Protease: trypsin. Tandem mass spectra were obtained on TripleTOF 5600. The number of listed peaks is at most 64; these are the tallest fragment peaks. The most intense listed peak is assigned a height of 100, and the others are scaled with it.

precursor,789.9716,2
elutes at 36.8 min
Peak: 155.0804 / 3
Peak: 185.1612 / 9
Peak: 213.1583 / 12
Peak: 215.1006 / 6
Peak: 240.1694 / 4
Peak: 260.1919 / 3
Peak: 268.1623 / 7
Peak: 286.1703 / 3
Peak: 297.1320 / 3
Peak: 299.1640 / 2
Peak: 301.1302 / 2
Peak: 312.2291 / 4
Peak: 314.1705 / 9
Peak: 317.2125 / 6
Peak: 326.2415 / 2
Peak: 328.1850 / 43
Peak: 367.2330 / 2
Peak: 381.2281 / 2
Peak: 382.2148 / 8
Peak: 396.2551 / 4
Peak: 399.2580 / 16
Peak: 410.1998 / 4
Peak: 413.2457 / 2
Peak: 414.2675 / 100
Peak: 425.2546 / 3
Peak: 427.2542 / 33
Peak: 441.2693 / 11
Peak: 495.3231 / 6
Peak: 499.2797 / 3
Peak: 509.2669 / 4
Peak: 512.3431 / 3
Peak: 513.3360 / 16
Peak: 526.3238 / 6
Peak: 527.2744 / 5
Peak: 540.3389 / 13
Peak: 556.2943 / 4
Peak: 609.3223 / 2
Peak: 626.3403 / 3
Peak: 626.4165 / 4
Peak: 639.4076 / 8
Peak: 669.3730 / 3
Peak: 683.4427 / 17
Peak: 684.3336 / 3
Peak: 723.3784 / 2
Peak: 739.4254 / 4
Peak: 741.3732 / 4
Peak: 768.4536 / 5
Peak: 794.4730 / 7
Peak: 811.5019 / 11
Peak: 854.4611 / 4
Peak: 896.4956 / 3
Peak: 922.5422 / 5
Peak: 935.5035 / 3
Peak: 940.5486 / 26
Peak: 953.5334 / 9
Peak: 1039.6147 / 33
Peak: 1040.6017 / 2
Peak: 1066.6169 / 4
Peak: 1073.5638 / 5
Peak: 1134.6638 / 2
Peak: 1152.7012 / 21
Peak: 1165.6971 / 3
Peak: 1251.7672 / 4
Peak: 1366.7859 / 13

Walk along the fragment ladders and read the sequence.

The precursor appears at m/z 789.9716 with charge 2+; its neutral mass is 1577.929 Da.

Series: y; read from: C-terminus; start: water plus a proton (19.018):
y2 260.1919: +241.1741 = a gap that could be K + L/I
y3 317.2125: +57.0206 = G
y4 414.2675: +97.0550 = P
y5 513.3360: +99.0685 = V
y6 626.4165: +113.0805 = L/I
y7 683.4427: +57.0262 = G
y8 811.5019: +128.0592 = Q
y9 940.5486: +129.0467 = E
y10 1039.6147: +99.0661 = V
y11 1152.7012: +113.0865 = L/I
y12 1251.7672: +99.0660 = V
y13 1366.7859: +115.0187 = D
Gap from the last y ion to MH+: 212.15 = a gap that could be L/I + V

In the b series, reading runs from the N-terminus and begins at a proton (1.007):
b2 213.1583: +212.1510 = a gap that could be L/I + V
b3 328.1850: +115.0267 = D
b4 427.2542: +99.0692 = V
b5 540.3389: +113.0847 = L/I
b6 639.4076: +99.0687 = V
b7 768.4536: +129.0460 = E
b8 896.4956: +128.0420 = Q
b9 953.5334: +57.0378 = G
b10 1066.6169: +113.0835 = L/I
b11 1165.6971: +99.0802 = V

Combined: [gap 212.1510]DVLVEQGLVPG[gap 241.1741]. These steps give only the mass of each gap. Read L as L or I.

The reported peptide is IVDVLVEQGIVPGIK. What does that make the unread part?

212.1510 = IV (calculated 212.152)
241.1741 = IK (calculated 241.179)
Whole peptide: calculated 1577.939 Da, measured 1577.929.

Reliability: 99%
Explained peaks: 414.2675 y4+; 328.1850 b3+; 1039.6147 y10+; 427.2542 b4+; 940.5486 y9+; 1152.7012 y11+; 683.4427 y7+; 399.2580 a4+; 513.3360 y5+; 1366.7859 y13+; 540.3389 b5+; 213.1583 b2+; 811.5019 y8+; 441.2693 VLVE internal; 185.1612 a2+; 314.1705 VDV internal; 953.5334 b9+; 639.4076 b6+; 794.4730 y8-NH3+; 215.1006 VD internal; 317.2125 y3+; 922.5422 y9-H2O+; 768.4536 b7+; 1066.6169 b10+; 626.4165 y6+; 312.2291 VLV internal; 1251.7672 y12+; 512.3431 a5+; 935.5035 b9-H2O+; 1165.6971 b11+; 260.1919 y2+; 155.0804 PG internal; 896.4956 b8+; 367.2330 GIVP internal